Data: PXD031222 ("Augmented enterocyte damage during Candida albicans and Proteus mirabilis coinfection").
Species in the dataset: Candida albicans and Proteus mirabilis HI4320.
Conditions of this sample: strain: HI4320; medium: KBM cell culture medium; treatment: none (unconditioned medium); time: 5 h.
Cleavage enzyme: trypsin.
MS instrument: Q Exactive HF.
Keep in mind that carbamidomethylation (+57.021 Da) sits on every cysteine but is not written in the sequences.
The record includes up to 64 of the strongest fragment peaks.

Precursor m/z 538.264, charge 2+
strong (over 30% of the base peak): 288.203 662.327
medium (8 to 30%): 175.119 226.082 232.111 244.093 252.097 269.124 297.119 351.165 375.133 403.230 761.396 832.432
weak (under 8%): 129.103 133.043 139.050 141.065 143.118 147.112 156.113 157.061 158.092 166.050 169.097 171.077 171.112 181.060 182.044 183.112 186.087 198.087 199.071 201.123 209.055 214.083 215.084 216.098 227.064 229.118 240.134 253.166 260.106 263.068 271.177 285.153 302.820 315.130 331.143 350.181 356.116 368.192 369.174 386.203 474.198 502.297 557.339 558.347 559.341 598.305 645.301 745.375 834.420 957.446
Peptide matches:
  ENAVCVDIR - 99%
PTMs: only the fixed ones
Elemental formula: C43H74N14O16S
Cleavages seen: 7 of 8
Precursor neutral mass: 1074.513 Da
Order not fixed by the main ion series: E1-N2
Assigned peaks: 175.119 is y(1), 288.203 is y(2), 403.230 is y(3), 502.297 is y(4), 662.327 is y(5), 761.396 is y(6), 832.432 is y(7), 244.093 is b(2), 315.130 is b(3), 158.092 is y(1)-NH3, 271.177 is y(2)-NH3, 386.203 is y(3)-NH3, 645.301 is y(5)-NH3, 226.082 is b(2)-H2O, 227.064 is b(2)-NH3, 297.119 is b(3)-H2O, 216.098 is a(2), 143.118 is int AV-CO, 171.112 is int AV, 186.087 is int NA, 201.123 is int DI-CO, 229.118 is int DI, 232.111 is int VC-CO, 260.106 is int VC, 285.153 is int NAV, 331.143 is int AVC, 375.133 is int CVD, 474.198 is int VCVD, 133.043 is immonium C(cam)